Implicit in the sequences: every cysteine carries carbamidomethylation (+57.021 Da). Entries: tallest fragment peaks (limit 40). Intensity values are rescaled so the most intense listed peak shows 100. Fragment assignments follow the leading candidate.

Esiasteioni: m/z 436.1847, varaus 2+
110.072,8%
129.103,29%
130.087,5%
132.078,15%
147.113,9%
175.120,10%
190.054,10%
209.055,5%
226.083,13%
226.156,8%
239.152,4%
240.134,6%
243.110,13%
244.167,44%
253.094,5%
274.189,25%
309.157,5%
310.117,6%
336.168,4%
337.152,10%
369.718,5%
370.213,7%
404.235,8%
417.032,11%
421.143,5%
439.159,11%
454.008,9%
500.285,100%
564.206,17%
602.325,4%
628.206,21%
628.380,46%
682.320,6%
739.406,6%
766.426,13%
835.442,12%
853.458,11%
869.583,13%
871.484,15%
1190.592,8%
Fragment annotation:
| m/z | ion |
|---|---|
| 147.113 | y1 +K |
| 244.167 | y2 +P |
| 682.320 | y6 |
| 190.054 | b1 +(ac)-M(ox) |
| 628.206 | b5 |
| 129.103 | y1-H2O |
| 130.087 | y1-NH3 |
| 226.156 | y2-H2O |
| 564.206 | b5-CH4SO |
| 110.072 | Imm-H |
Assignment: (ac)-M(ox)EGHDPK
P(correct): 0.99
Close rivals: none
Monoisotopic mass: 870.3542 Da
Intensity explained: 28%
Backbone bonds with an ion: 3 of 6
From protein: Heterogeneous nuclear ribonucleoprotein A3 (Gm6793, B2RXM2)
Stretches of unproven order: E2-D5

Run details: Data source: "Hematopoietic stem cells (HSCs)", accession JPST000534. Sample source (organism): Mus musculus. Recorded for this sample: material: hematopoietic stem cells. Proteolysis was carried out with trypsin. Instrument | Orbitrap Fusion Lumos.